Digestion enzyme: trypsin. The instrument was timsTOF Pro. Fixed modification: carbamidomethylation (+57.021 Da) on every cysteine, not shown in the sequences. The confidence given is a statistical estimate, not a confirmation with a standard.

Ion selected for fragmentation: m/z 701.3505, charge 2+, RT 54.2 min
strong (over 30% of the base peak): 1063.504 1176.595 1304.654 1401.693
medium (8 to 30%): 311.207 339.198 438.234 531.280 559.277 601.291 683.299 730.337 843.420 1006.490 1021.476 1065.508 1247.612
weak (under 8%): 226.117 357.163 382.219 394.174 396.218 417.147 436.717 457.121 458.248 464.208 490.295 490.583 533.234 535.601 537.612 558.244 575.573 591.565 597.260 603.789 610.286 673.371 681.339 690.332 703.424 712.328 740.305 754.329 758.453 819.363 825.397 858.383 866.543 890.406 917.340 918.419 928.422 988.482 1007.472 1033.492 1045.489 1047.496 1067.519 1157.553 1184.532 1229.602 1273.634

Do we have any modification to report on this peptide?
No, none to report.

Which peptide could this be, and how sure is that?
PGAIGYIEYGYAK
Probability correct: 0.99

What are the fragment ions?
438.234 y4 | 601.291 y5 +Y | 730.337 y6 +E | 843.420 y7 +I | 1006.490 y8 +Y | 1063.504 y9 +G | 1176.595 y10 +I | 1247.612 y11 +A | 1304.654 y12 +G | 226.117 b3 +PGA | 339.198 b4 +I | 396.218 b5 +G | 559.277 b6 +Y | 1021.476 b10 | 1184.532 b11 +Y | 712.328 y6-H2O | 357.163 y6-NH3++ | 825.397 y7-H2O | 988.482 y8-H2O | 1045.489 y9-H2O | 1229.602 y11-H2O | 311.207 a4 | 1401.693 p

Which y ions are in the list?
y4, y5, y6, y7, y8, y9, y10, y11 and y12.